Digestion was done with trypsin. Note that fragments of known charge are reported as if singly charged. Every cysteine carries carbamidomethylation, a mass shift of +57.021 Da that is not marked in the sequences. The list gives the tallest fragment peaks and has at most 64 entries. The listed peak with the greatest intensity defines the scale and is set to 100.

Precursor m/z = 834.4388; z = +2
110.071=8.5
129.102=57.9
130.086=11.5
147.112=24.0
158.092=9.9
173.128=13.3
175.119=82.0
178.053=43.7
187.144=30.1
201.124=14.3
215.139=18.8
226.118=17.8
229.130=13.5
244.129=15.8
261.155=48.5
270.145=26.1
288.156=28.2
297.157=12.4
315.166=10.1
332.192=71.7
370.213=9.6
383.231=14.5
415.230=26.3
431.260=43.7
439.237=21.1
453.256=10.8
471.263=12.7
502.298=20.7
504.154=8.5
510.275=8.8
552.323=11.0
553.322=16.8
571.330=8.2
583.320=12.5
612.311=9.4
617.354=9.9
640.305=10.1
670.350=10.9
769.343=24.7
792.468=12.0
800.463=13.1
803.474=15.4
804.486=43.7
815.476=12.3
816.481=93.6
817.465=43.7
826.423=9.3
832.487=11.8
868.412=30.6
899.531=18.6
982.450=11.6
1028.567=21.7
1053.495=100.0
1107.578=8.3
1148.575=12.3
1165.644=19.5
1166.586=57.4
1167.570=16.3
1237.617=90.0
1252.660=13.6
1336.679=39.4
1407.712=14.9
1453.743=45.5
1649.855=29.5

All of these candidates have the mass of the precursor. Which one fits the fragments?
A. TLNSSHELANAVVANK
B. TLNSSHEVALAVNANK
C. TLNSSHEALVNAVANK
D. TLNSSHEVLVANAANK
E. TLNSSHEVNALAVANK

(E)

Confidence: 99%
Marked peaks: H immonium (110.07), y1-H2O (129.10), y1-NH3 (130.09), y1 (147.11), a2 (187.14), b2 (215.14), y2-NH3 (244.13), y2 (261.16), y3-NH3 (315.17), y3 (332.19), y4 (431.26), y5 (502.30), y11²⁺ (583.32), a6 (612.31), b6 (640.31), y13²⁺ (670.35), b7 (769.34), y8 (800.46), b8 (868.41), y9 (899.53), b9 (982.45), y10 (1028.57), b10 (1053.50), b11-H2O (1148.58), y11 (1165.64), b11 (1166.59), b12 (1237.62), y12 (1252.66), b13 (1336.68), b14 (1407.71), y14 (1453.74)